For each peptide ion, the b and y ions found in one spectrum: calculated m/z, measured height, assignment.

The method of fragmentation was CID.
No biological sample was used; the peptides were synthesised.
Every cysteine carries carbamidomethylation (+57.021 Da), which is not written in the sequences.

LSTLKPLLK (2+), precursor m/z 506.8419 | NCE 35
<pre>
147.113 | 4.0 "y1"
201.123 | 6.0 "b2"
260.197 | 5.0 "y2"
302.171 | 4.0 "b3"
356.260 | 3.0 "y6^2"
406.784 | 100.0 "y7^2"
415.255 | 5.0 "b4"
433.789 | 3.0 "b8^2"
450.300 | 85.0 "y8^2"
470.334 | 37.0 "y4"
543.350 | 2.0 "b5"
598.429 | 34.0 "y5"
711.513 | 25.0 "y6"
753.487 | 10.0 "b7"
812.560 | 31.0 "y7"
866.571 | 28.0 "b8"
899.592 | 7.0 "y8"
</pre>

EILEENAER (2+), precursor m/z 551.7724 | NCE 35
<pre>
175.119 | 6.0 "y1"
243.134 | 40.0 "b2"
304.162 | 18.0 "y2"
309.646 | 7.0 "y5^2"
356.218 | 8.0 "b3"
374.167 | 6.0 "y6^2"
375.199 | 20.0 "y3"
430.709 | 65.0 "y7^2"
485.261 | 8.0 "b4"
487.251 | 4.0 "y8^2"
489.242 | 50.0 "y4"
614.303 | 5.0 "b5"
618.284 | 100.0 "y5"
728.346 | 1.0 "b6"
747.327 | 77.0 "y6"
799.383 | 2.0 "b7"
860.411 | 62.0 "y7"
928.426 | 3.0 "b8"
</pre>

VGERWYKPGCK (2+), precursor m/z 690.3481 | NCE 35
<pre>
307.143 | 5.0 "y2"
314.664 | 8.0 "b5^2"
364.165 | 3.0 "y3"
442.241 | 5.0 "b4"
460.243 | 2.0 "b7^2"
461.218 | 54.0 "y4"
508.769 | 2.0 "b8^2"
547.782 | 6.0 "y8^2"
589.313 | 9.0 "y5"
612.303 | 2.0 "y9^2"
617.295 | 16.0 "b10^2"
628.320 | 7.0 "b5"
640.814 | 4.0 "y10^2"
752.376 | 2.0 "y6"
791.383 | 16.0 "b6"
919.478 | 100.0 "b7"
938.455 | 5.0 "y7"
1016.531 | 1.0 "b8"
1073.553 | 4.0 "b9"
</pre>

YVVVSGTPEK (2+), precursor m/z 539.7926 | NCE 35
<pre>
263.139 | 42.0 "b2"
362.207 | 21.0 "b3"
373.208 | 11.0 "y3"
408.727 | 4.0 "y8^2"
461.276 | 16.0 "b4"
474.256 | 6.0 "y4"
531.277 | 32.0 "y5"
548.308 | 5.0 "b5"
605.329 | 3.0 "b6"
618.309 | 40.0 "y6"
706.377 | 9.0 "b7"
717.378 | 42.0 "y7"
816.446 | 100.0 "y8"
915.515 | 1.0 "y9"
932.472 | 2.0 "b9"
</pre>